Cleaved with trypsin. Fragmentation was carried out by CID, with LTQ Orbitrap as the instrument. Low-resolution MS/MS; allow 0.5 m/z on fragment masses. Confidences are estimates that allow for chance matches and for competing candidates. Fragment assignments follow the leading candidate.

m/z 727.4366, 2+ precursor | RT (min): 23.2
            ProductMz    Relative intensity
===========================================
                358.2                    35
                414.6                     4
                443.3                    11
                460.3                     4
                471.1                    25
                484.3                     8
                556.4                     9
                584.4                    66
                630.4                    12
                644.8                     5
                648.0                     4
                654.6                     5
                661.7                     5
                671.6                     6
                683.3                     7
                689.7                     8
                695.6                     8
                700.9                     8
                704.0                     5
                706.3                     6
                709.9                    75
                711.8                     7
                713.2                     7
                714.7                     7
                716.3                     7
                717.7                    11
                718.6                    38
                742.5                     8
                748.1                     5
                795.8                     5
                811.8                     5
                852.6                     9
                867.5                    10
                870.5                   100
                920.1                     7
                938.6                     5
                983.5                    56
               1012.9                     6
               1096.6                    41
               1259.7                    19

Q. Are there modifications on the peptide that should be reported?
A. The answer is no.

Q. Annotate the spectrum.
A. 460.3: y4; 716.3: y6; 870.5: y8; 983.5: y9; 1096.6: y10; 1259.7: y11; 630.4: y11++; 358.2: b3; 471.1: b4; 584.4: b5; 852.6: y8-H2O; 556.4: a5; 443.3: y4-NH3 or a4; 718.6: prec-H2O++

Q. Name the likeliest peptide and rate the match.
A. GHYILPGQKLSIK, 0.99

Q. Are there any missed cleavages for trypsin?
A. The number of missed sites is 1: after K9.

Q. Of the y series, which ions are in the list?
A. y4, y6, y8, y9, y10 and y11.

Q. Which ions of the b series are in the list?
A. b3, b4 and b5.